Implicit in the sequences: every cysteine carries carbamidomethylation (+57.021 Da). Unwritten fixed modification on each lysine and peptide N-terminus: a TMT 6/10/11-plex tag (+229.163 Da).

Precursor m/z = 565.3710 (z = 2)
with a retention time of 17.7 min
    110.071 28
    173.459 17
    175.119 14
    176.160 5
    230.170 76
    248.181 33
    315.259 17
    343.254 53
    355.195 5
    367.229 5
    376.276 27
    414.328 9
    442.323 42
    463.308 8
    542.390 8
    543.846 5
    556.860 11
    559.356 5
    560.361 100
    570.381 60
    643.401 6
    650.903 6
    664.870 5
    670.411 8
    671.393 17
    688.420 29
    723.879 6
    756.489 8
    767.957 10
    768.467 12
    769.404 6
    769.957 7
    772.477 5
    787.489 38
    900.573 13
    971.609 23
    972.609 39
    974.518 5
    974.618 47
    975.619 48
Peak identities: 376.276: y1+ +K, 463.308: y2+ +S, 560.361: y3+ +P, 688.420: y5+ +AG, 787.489: y6+ +V, 343.254: b1+ +L, 442.323: b2+ +V, 570.381: b4+ +AG, 670.411: y5-H2O+, 671.393: y5-NH3+, 315.259: a1+, 414.328: a2+, 542.390: a4+, 556.860: parent-NH3++, 230.170: tag ion
Assignment: LVAGPSK
Confidence in the match: 95%
Monoisotopic mass: 1128.7272 Da | Mass error: +0.2 ppm | Share of listed intensity explained: 58% | Protein: Soluble scavenger receptor cysteine-rich domain-containing protein SSC5D (SSC5D, A1L4H1) | Position in protein: 469-475

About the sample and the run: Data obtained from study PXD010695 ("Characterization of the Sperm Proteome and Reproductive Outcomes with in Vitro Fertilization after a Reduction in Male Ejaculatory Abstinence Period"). Organism of origin: Homo sapiens. Sample details: material: sperm from semen; clinical group: normal. The enzyme used for digestion was trypsin. Acquisition details: instrument Orbitrap Fusion, fragmentation HCD.